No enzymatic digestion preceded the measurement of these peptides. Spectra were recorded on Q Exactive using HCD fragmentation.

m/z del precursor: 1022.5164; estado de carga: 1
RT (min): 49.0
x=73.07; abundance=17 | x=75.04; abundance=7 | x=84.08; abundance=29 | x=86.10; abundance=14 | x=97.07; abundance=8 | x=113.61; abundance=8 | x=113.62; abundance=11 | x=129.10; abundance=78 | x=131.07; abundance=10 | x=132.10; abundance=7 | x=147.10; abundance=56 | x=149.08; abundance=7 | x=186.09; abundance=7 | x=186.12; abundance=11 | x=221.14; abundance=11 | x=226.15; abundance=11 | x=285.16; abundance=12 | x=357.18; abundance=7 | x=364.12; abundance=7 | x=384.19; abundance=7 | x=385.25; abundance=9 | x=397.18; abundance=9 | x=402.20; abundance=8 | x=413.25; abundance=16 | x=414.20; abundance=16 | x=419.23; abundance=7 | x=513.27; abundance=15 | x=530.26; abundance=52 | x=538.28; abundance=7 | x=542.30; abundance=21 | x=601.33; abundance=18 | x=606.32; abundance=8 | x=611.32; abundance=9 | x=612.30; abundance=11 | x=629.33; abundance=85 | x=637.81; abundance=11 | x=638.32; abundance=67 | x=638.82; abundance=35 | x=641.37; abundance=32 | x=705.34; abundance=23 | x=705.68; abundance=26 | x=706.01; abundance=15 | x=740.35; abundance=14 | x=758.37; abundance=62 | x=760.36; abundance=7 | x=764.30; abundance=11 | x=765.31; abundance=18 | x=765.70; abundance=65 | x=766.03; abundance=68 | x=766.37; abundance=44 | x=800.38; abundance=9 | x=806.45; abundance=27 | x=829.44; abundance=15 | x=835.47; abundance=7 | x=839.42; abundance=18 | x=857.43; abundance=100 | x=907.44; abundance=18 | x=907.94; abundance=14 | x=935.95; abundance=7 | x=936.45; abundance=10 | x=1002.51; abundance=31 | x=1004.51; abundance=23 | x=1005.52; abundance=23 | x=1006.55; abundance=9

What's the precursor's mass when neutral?
The value is 1021.509 Da, the product of (m/z − 1.00728) and 1.

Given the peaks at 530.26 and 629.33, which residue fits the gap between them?
Delta = 99.07; match: valine (V) (residue mass 99.07).

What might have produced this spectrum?
SEKGQVEVF (prob. 99%)

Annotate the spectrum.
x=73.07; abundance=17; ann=? | x=75.04; abundance=7; ann=? | x=84.08; abundance=29; ann=imm(K-NH3) | x=86.10; abundance=14; ann=? | x=97.07; abundance=8; ann=? | x=113.61; abundance=8; ann=? | x=113.62; abundance=11; ann=? | x=129.10; abundance=78; ann=? | x=131.07; abundance=10; ann=? | x=132.10; abundance=7; ann=? | x=147.10; abundance=56; ann=? | x=149.08; abundance=7; ann=? | x=186.09; abundance=7; ann=? | x=186.12; abundance=11; ann=? | x=221.14; abundance=11; ann=? | x=226.15; abundance=11; ann=? | x=285.16; abundance=12; ann=int(GQV) | x=357.18; abundance=7; ann=int(QVE) | x=364.12; abundance=7; ann=? | x=384.19; abundance=7; ann=b4-H2O | x=385.25; abundance=9; ann=? | x=397.18; abundance=9; ann=? | x=402.20; abundance=8; ann=b4 | x=413.25; abundance=16; ann=int(KGQV) | x=414.20; abundance=16; ann=int(GQVE) | x=419.23; abundance=7; ann=? | x=513.27; abundance=15; ann=? | x=530.26; abundance=52; ann=b5 | x=538.28; abundance=7; ann=? | x=542.30; abundance=21; ann=? | x=601.33; abundance=18; ann=a6 | x=606.32; abundance=8; ann=? | x=611.32; abundance=9; ann=b6-H2O | x=612.30; abundance=11; ann=b6-NH3 | x=629.33; abundance=85; ann=b6 | x=637.81; abundance=11; ann=? | x=638.32; abundance=67; ann=? | x=638.82; abundance=35; ann=? | x=641.37; abundance=32; ann=? | x=705.34; abundance=23; ann=? | x=705.68; abundance=26; ann=? | x=706.01; abundance=15; ann=? | x=740.35; abundance=14; ann=b7-H2O | x=758.37; abundance=62; ann=b7 | x=760.36; abundance=7; ann=? | x=764.30; abundance=11; ann=? | x=765.31; abundance=18; ann=? | x=765.70; abundance=65; ann=? | x=766.03; abundance=68; ann=? | x=766.37; abundance=44; ann=? | x=800.38; abundance=9; ann=? | x=806.45; abundance=27; ann=y7 | x=829.44; abundance=15; ann=a8 | x=835.47; abundance=7; ann=? | x=839.42; abundance=18; ann=b8-H2O | x=857.43; abundance=100; ann=b8 | x=907.44; abundance=18; ann=? | x=907.94; abundance=14; ann=? | x=935.95; abundance=7; ann=? | x=936.45; abundance=10; ann=? | x=1002.51; abundance=31; ann=? | x=1004.51; abundance=23; ann=prec-H2O | x=1005.52; abundance=23; ann=prec-H2O 13C | x=1006.55; abundance=9; ann=?